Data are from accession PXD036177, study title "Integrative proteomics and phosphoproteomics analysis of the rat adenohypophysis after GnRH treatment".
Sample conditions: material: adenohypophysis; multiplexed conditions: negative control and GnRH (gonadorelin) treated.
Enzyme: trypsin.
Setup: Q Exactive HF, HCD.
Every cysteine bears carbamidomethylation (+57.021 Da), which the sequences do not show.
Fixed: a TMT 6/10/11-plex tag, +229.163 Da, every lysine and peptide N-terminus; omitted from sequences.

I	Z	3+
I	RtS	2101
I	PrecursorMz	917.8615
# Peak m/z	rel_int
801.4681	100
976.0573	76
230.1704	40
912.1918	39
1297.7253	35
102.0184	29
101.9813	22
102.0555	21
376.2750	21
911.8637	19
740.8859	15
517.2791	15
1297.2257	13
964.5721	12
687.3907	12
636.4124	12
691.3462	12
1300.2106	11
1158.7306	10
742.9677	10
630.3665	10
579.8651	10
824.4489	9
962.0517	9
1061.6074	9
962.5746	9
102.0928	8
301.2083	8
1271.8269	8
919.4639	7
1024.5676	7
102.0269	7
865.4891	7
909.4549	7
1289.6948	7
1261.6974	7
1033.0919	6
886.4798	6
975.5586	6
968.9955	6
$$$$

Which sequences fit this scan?
1) ASELGHSLNENVLKPAQEK (prob. 0.99)

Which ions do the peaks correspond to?
102.0555: E immonium
230.1704: intact tag
301.2083: b1
376.2750: y1
517.2791: b3
579.8651: y6²⁺
630.3665: b4
636.4124: y7²⁺
687.3907: b5
691.3462: b11²⁺
740.8859: b12²⁺
742.9677: y9²⁺
801.4681: y5
824.4489: b6
911.8637: prec-H2O³⁺
912.1918: prec-NH3³⁺
964.5721: y13²⁺
976.0573: b14²⁺
1024.5676: b8
1033.0919: y14²⁺
1061.6074: y15²⁺
1158.7306: y6
1271.8269: y7

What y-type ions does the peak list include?
y1, y5, y6, y7, y9, y13, y14 and y15.